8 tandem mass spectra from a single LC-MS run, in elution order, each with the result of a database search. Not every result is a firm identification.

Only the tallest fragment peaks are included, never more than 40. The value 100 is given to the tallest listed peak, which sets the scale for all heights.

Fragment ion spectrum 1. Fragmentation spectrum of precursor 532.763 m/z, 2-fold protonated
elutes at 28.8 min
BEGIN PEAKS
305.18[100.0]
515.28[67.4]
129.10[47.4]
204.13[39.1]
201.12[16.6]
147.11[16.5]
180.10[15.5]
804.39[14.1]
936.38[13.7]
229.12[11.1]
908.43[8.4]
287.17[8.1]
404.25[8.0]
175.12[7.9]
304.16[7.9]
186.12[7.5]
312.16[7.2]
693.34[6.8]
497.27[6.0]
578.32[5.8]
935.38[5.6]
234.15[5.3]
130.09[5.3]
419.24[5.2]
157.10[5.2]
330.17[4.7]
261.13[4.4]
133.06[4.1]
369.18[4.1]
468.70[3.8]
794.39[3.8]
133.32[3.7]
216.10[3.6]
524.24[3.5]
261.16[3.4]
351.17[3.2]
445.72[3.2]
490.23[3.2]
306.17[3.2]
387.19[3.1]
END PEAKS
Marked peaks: y1+ +K at 147.11, y2+ +S at 234.15, y6+ at 578.32, y7+ +D at 693.34, y8+ +T at 794.39, y9+ +N at 908.43, b2+ +GV at 157.10, y1-NH3+ at 130.09, y9-H2O++ at 445.72, a2+ at 129.10
Leading candidate: GVNTDSGSISK
Assignment confidence: 99%
Next best: none
Cleavages seen: 6 of 10

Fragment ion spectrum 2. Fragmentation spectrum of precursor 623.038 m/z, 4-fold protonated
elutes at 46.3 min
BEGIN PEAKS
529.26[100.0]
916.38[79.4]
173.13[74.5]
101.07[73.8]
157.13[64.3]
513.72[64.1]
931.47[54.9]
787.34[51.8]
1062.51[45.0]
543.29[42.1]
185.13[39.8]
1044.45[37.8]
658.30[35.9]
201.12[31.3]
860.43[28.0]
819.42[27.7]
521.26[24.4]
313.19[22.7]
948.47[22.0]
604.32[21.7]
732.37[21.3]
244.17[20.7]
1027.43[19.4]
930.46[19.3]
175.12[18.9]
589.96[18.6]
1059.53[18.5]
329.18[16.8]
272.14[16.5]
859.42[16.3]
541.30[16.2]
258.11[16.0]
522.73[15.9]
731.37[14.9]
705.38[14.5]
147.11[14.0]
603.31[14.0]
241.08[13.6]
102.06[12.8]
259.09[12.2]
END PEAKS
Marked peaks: -
Leading candidate: no confident match

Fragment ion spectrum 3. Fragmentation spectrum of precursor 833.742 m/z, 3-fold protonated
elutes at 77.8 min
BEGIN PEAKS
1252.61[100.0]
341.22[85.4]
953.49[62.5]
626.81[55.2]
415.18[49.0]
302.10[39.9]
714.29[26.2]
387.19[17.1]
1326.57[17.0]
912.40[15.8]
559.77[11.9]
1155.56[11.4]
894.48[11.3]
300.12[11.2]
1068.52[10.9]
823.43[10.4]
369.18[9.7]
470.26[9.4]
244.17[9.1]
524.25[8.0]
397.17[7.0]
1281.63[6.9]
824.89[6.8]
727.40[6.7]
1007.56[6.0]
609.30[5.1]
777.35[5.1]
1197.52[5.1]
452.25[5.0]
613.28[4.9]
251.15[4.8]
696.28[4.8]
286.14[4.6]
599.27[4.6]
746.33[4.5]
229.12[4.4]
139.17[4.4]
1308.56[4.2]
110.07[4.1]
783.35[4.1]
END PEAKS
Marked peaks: y7+ at 823.43, y8+ +A at 894.48, y9+ +L at 1007.56, y11+ +NC(cam) at 1281.63, b2+ +HI at 251.15, b8++ at 524.25, b9++ +A at 559.77, b10++ +V at 609.30, b12++ +NC(cam) at 746.33, b6-NH3++ at 387.19, imm H at 110.07
Leading candidate: HIHHHQEQAVNC(cam)LAGTVVYER as its M+1 isotope
Assignment confidence: 90%
Next best: none
Cleavages seen: 7 of 20

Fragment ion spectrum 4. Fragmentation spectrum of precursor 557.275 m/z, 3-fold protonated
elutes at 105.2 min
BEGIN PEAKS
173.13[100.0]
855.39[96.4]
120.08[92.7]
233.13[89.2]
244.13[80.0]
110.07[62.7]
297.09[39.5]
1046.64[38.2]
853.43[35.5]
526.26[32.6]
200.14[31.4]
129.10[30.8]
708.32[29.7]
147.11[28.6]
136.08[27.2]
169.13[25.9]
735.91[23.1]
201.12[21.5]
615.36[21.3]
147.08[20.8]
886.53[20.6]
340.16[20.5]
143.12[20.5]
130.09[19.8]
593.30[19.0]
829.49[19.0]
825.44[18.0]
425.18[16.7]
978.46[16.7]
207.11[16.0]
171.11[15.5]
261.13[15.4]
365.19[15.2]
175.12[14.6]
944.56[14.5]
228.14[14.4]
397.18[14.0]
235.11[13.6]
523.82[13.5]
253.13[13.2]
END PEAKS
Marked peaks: y1+ +Q at 147.08, y2+ +P at 244.13, b7+ at 853.43, a7+ at 825.44, PGGQ internal at 340.16, imm H at 110.07, imm F at 120.08
Leading candidate: RDHPSFIPGGQFSPQ
Assignment confidence: 60%
Next best: none

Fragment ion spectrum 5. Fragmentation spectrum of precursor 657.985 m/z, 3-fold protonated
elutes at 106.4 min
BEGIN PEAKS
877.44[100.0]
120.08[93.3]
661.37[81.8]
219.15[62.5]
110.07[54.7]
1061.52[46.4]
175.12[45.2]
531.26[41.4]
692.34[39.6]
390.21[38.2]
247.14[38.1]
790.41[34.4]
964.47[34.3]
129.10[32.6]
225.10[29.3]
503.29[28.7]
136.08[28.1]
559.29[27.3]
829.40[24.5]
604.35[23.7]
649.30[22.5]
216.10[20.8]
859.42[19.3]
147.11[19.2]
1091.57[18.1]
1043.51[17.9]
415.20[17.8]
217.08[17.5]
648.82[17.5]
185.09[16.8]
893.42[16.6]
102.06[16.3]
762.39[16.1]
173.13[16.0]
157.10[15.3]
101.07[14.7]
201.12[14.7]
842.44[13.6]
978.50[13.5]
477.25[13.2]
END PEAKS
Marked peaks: y1+ +R at 175.12, y3+ +SQ at 390.21, y4+ +L at 503.29, y5+ +T at 604.35, y6+ +G at 661.37, y7+ +E at 790.41, y8+ +S at 877.44, y9+ +S at 964.47, y10+ +P at 1061.52, y10++ at 531.26, b2+ +VF at 247.14, y8-H2O+ at 859.42, y10-H2O+ at 1043.51, b4-H2O+ at 477.25, b6-H2O+ at 692.34, b8-H2O+ at 893.42, a2+ at 219.15, PS-CO internal at 157.10, LS-CO internal at 173.13, PS internal at 185.09, LS internal at 201.12, NT internal at 216.10, SE internal at 217.08, imm Q at 101.07, imm E at 102.06, imm F at 120.08
Leading candidate: VFTFNTSNPSSEGTLSQR
Assignment confidence: 99%
Next best: none
Cleavages seen: 10 of 17

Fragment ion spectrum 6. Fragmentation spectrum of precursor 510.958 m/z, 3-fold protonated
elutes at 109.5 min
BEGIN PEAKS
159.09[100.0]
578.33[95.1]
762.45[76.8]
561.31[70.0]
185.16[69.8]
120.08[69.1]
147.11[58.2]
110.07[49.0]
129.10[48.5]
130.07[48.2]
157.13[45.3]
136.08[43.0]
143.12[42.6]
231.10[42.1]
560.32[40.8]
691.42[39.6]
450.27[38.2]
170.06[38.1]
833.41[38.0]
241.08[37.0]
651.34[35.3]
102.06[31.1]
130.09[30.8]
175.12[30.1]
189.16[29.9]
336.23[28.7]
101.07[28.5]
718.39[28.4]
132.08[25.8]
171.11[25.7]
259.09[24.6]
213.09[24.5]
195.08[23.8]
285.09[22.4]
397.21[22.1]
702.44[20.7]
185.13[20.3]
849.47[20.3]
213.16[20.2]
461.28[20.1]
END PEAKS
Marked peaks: y1+ +K at 147.11, y9++ at 560.32, b2+ +VL at 213.16, y1-H2O+ at 129.10, y1-NH3+ at 130.09, y11-NH3++ at 651.34, a2+ at 185.16, imm Q at 101.07, imm E at 102.06
Leading candidate: VLQALEGLK(cam)M(ox)VEK
Assignment confidence: 30%
Next best: none

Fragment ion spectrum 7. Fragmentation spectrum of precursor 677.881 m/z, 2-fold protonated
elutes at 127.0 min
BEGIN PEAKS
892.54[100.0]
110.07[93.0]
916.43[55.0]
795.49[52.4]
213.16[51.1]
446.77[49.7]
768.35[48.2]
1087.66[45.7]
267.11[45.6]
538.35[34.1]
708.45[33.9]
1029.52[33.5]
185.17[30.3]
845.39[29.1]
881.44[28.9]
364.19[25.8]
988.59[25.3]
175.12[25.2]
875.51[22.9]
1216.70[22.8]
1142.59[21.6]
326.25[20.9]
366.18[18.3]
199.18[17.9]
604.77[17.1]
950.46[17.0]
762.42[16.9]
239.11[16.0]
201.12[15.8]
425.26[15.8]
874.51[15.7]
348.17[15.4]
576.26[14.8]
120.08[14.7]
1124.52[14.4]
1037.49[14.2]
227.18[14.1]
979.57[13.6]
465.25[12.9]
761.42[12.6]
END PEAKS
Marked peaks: y1+ +R at 175.12, y7+ at 761.42, b2+ +HE at 267.11, b3+ +V at 366.18, b3-H2O+ at 348.17, a2+ at 239.11, VLL internal at 326.25, imm H at 110.07, y7+ iso1 at 762.42
Leading candidate: HEVLLTLDSLGR as its M+2 isotope
Assignment confidence: 80%
Next best: none

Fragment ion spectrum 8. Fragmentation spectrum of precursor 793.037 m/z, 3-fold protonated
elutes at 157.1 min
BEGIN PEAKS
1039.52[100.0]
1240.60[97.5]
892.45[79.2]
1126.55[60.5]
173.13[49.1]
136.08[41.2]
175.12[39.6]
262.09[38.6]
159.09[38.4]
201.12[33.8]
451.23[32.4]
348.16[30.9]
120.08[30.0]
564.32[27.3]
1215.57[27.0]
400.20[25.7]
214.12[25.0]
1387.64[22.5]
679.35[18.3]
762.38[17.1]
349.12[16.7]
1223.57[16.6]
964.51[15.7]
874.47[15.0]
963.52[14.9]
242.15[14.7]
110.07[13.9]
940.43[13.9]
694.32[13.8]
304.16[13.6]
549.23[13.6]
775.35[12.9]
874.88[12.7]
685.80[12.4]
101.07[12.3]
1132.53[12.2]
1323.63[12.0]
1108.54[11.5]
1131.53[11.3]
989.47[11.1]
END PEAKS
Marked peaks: y1+ +R at 175.12, y8+ at 989.47, y10+ +PE at 1215.57, b2+ +VN at 214.12, b3+ +W at 400.20, y14-NH3++ at 874.88, imm Q at 101.07, imm H at 110.07, imm F at 120.08, imm Y at 136.08, imm W at 159.09
Leading candidate: VNWVIQFDC(cam)PEDANTYIHR
Assignment confidence: 55%
Next best: VNWVLQFDC(cam)PEDANTYIHR (confidence 5%)
Leucine and isoleucine cannot be told apart here.

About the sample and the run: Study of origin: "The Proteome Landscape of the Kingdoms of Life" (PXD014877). Experimental condition: organism: Gallus gallus; fraction: high-pH fraction 7. Digestion: trypsin. Which instrument and fragmentation? Q Exactive and HCD.